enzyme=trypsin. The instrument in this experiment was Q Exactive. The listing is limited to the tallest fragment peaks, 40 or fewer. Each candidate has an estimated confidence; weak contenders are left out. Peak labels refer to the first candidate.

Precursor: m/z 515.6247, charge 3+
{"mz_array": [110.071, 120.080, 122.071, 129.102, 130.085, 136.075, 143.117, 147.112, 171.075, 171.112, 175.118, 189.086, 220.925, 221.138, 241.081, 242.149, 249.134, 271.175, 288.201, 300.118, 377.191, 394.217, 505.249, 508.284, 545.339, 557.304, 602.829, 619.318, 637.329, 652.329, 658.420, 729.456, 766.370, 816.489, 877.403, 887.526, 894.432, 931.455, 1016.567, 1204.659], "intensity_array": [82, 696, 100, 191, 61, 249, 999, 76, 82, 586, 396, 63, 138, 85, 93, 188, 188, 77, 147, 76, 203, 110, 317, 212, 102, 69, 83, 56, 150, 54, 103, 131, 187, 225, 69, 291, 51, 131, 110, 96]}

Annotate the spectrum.
175.118 -> y1, 545.339 -> y4, 658.420 -> y5, 729.456 -> y6, 816.489 -> y7, 887.526 -> y8, 1016.567 -> y9, 602.829 -> y11++, 171.112 -> b2, 242.149 -> b3, 143.117 -> a2, 171.075 -> ST-H2O internal, 189.086 -> ST internal

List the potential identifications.
  AVAVSTEASAIELKR (confidence 98%)

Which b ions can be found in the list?
b2 and b3.

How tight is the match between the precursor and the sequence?
Error in ppm: -3.0 (calculated m/z 515.6263).

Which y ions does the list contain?
y1, y4, y5, y6, y7, y8, y9 and y11.

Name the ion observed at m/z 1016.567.
Peak at m/z 1016.567, assigned y9: the last 9 residues (EASAIELKR), charge 1+.